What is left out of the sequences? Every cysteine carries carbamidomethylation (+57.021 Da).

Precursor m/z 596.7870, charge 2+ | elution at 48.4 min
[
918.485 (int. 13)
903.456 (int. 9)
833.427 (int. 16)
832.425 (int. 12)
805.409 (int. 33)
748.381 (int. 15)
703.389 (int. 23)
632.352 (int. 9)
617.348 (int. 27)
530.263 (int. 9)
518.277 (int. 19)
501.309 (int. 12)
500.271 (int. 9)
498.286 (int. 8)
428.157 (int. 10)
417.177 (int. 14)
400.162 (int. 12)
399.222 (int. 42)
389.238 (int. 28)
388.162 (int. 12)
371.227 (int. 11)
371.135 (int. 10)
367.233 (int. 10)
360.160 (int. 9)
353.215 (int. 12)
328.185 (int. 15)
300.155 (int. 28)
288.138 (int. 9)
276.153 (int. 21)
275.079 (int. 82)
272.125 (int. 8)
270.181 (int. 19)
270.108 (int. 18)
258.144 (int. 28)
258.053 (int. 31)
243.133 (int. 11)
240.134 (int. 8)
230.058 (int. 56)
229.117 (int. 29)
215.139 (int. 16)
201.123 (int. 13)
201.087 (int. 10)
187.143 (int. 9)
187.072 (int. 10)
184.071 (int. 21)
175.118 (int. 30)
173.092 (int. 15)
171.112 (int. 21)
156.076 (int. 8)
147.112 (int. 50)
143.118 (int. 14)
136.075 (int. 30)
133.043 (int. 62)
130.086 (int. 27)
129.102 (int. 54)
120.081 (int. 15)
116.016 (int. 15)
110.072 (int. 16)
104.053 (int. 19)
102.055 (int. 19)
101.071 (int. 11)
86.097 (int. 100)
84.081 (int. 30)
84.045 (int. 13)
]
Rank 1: CNLGMVELEK - secure, 99%
PTMs: only the fixed ones | Elemental formula: C49H85N13O17S2 | Backbone bonds with an ion: 8 of 9 | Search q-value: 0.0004 | Neutral mass: 1191.559 Da | Order taken from the database: C1-N2
Assignments: 147.11 (y(1)), 276.15 (y(2)), 389.24 (y(3)), 518.28 (y(4)), 617.35 (y(5)), 748.38 (y(6)), 805.41 (y(7)), 918.49 (y(8)), 275.08 (b(2)), 388.16 (b(3)), 129.10 (y(1)-18), 130.09 (y(1)-17), 258.14 (y(2)-18), 371.23 (y(3)-18), 500.27 (y(4)-18), 258.05 (b(2)-17), 371.14 (b(3)-17), 428.16 (b(4)-17), 133.04 (a(1)), 143.12 (int. LG-28), 171.11 (int. LG), 201.12 (int. VE-28), 215.14 (int. EL-28), 229.12 (int. VE), 243.13 (int. EL), 288.14 (int. GMV), 417.18 (int. GMVE), 84.05 (Imm-E-18), 84.08 (Imm-K-17), 86.10 (Imm-L/I), 102.06 (Imm-E), 104.05 (Imm-M)

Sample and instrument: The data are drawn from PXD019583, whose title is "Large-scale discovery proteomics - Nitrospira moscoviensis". The sample material stems from Nitrospira moscoviensis. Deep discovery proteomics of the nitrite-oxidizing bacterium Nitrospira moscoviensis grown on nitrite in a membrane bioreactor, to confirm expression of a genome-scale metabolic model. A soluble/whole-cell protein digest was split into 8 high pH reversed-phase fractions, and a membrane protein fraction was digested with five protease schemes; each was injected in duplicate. Sample conditions: run type: fraction series; strain: M-1; genome: NZ_CP011801.1; material: cells; medium: NOB mineral salts medium with nitrite; setting: membrane bioreactor, steady state; extract: soluble protein fraction, high pH reversed-phase fractionated; fraction: high pH fraction 3. The digestion used trypsin. Run on Q Exactive.